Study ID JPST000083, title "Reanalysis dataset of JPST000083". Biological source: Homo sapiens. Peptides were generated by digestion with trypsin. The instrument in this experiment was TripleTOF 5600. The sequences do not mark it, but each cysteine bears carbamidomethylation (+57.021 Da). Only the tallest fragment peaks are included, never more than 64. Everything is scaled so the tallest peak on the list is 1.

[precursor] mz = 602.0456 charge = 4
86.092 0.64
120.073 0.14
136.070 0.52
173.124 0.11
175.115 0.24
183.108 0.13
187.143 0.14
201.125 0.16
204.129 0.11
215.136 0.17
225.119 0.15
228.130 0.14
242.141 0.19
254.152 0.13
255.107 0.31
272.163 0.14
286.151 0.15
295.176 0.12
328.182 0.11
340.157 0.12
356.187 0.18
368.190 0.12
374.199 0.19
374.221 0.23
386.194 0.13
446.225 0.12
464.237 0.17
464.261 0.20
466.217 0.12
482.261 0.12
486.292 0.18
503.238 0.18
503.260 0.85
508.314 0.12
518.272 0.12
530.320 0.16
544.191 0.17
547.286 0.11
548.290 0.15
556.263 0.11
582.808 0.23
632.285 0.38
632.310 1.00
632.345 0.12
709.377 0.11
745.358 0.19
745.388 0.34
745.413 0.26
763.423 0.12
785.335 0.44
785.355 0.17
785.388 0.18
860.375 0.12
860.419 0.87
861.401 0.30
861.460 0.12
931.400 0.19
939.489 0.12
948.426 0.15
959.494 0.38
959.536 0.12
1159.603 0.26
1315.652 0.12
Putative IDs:
1. LQNAENDYINASLVDIEEAQR, 99%
Modified residues: none; Chemical formula: C101H161N29O39; Mass error: +1.1 ppm; Matched intensity: 40%; Backbone bonds with an ion: 11 of 20; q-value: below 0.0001; Taxon: Homo sapiens; Neutral mass: 2404.153 Da; Stretches of unproven order: L1-N3, A4-E5, N6-D7, I9-A11, S12-L13, A19-R21
Matched peaks: 225.119 b2-NH3+, 254.152 int ASL-H2O, 272.163 int ASL, 286.151 y2-NH3+, 356.187 b3+, 374.221 y3+, 503.260 y4+, 556.263 b5+, 632.310 y5+, 745.388 y6+, 785.335 b7+, 860.419 y7+, 931.400 b8-NH3+, 948.426 b8+, 959.494 y8+, 1159.603 y10+